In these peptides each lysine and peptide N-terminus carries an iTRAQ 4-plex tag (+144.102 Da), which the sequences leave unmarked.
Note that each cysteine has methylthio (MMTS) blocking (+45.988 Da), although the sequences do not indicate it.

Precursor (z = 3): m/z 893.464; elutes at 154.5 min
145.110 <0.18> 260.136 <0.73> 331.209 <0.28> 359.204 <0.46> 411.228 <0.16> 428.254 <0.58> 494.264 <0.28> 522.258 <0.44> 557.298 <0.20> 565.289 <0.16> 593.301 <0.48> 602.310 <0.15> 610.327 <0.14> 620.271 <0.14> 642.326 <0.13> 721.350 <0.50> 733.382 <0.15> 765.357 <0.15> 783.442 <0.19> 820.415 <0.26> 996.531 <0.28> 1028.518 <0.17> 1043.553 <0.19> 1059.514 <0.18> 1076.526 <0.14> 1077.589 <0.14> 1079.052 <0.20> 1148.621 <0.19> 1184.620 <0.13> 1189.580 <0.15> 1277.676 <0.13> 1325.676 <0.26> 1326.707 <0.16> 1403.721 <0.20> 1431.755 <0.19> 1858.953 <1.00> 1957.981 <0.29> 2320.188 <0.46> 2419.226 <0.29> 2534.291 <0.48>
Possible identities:
#1 DVYAQVPGAAEREAFFLLEPVGR - 0.99
Explained intensity: 65%
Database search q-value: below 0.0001
Protein match: mannose-1-phosphate guanylyltransferase (DN052_12660, A0A2W1K0Z2)
Location: 69-91
Taxon: Acidithiobacillus ferrooxidans
Stretches of unproven order: P7-R12, F15-L18, V21-R23
Ions assigned: {"b1": 260.14, "y3": 331.21, "b2": 359.20, "y4-NH3": 411.23, "y4": 428.25, "a3": 494.26, "b3": 522.26, "y5": 557.30, "b4": 593.30, "b5": 721.35, "b6": 820.42, "b9-NH3": 1028.52, "y19^2": 1043.55, "y9": 1077.59, "y20^2": 1079.05, "y10": 1148.62, "y11": 1277.68, "y17": 1858.95, "y21": 2320.19, "y22": 2419.23}

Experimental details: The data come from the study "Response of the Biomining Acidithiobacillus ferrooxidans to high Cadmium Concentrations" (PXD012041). The sample originates from Acidithiobacillus ferrooxidans ATCC 53993. Sample conditions: strain: ATCC 53993; material: cells; itraq mix: control (114), adapted to 100 mM CdSO4 (115), 60 min shock in 75 mM CdSO4 (116). Peptides were generated by digestion with trypsin. Acquired on TripleTOF 5600.